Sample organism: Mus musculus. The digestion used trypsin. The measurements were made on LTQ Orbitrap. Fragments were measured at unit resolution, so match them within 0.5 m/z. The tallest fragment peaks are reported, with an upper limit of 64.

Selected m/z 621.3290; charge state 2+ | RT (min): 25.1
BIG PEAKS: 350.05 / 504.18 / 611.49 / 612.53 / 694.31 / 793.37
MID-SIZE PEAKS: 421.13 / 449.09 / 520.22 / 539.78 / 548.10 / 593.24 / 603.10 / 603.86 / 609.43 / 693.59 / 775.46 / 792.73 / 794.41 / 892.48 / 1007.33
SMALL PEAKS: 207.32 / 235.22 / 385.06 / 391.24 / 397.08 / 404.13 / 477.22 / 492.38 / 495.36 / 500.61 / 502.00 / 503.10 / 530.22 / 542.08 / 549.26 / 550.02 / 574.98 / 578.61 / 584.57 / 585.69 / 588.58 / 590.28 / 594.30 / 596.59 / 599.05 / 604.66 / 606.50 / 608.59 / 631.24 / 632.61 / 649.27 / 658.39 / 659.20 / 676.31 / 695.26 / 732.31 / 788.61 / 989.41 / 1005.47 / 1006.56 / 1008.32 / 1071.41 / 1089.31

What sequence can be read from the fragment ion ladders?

At charge 2+, a precursor m/z of 621.3290 gives a neutral mass of 1240.643 Da.

Start at 19.018 (water plus a proton) and follow the y series from the C-terminus:
y ion 391.24: +372.22 = possibly W + W
y ion 593.24: +202.00 = maybe A + M, or D + S, or T + T; order not shown
y ion 694.31: +101.07 = T
y ion 793.37: +99.06 = V
y ion 892.48: +99.11 = V
y ion 1007.33: +114.85 = D
Step from the last y ion to MH+: 234.32 = maybe A + Y, or F + S, or H + P, or M(+15.99) + S; order not shown

Reading from the N-terminal end, the b series starts at a proton (1.007):
b ion 350.05: +349.04 = maybe W + Y; order not shown
b ion 449.09: +99.04 = V
b ion 548.10: +99.01 = V
b ion 649.27: +101.17 = T
b ion 1089.31: +440.04 = an unresolved gap
From the final b ion to the whole peptide (MH+ minus water): 134.33 = an unresolved gap

Across the two ladders, b 1089.31 to the complement of y 391.24: 237.89 = maybe H + T; order not shown

Putting the steps together: {234.32}DVVT{202.00}{237.89}{134.33}. This is not a full sequence.

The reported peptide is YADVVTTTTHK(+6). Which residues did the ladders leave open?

The gap of 234.32 is YA, calculated 234.100.
The gap of 202.00 is TT, calculated 202.095.
The gap of 237.89 is TH, calculated 238.107.
The gap of 134.33 is K(+6), calculated 134.115.
Calculated mass 1240.639 Da; observed 1240.643 Da.

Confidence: 99%
Peak identities: y3 at 391.24 | y5 at 593.24 | y6 at 694.31 | y7 at 793.37 | y8 at 892.48 | y9 at 1007.33 | y9²⁺ at 504.18 | y10²⁺ at 539.78 | b3 at 350.05 | b4 at 449.09 | b5 at 548.10 | b6 at 649.27 | b10 at 1089.31 | y6-H2O at 676.31 | y9-H2O at 989.41 | b5-H2O at 530.22 | b6-H2O at 631.24 | b7-H2O at 732.31 | b10-H2O at 1071.41 | a4 at 421.13 | a5 at 520.22 | precursor-H2O²⁺ at 612.53 | b5 13C at 549.26 | y5 13C at 594.30 | y6 13C at 695.26 | y7 13C at 794.41 | y9 13C at 1008.32